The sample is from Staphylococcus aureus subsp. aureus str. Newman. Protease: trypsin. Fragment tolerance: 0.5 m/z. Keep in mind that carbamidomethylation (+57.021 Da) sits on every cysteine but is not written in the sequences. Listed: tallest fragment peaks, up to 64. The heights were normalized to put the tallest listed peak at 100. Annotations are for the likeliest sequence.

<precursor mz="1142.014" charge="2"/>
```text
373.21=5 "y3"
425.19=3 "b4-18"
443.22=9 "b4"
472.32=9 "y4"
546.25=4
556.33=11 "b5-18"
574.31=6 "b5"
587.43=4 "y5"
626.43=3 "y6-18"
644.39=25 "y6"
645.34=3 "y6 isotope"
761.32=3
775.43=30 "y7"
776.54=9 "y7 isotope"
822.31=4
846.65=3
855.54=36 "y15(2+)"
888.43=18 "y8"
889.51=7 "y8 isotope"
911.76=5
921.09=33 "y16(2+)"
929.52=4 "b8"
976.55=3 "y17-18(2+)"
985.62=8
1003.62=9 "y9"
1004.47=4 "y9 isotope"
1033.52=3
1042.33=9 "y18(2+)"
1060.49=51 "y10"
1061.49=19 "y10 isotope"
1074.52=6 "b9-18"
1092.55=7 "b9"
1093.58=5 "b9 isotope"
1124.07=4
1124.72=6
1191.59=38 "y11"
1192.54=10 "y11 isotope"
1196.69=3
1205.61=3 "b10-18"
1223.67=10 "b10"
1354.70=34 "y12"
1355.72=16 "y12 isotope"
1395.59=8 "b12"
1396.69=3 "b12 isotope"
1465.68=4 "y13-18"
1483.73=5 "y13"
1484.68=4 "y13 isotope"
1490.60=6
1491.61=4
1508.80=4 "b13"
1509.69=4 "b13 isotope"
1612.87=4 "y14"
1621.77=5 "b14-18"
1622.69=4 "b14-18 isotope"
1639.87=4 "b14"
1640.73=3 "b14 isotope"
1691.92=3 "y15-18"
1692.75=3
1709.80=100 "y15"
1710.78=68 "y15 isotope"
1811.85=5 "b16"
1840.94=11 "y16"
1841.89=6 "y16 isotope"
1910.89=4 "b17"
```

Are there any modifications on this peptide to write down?
Yes, it bears a heavy SILAC label on R20.

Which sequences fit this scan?
VTIEMPEEYMGDIMGDVTSR[+10.0083] [secure, 99%]

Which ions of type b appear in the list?
b4, b5, b8, b9, b10, b12, b13, b14, b16 and b17.

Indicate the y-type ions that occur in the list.
y3, y4, y5, y6, y7, y8, y9, y10, y11, y12, y13, y14, y15, y16 and y18.

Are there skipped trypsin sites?
There are none.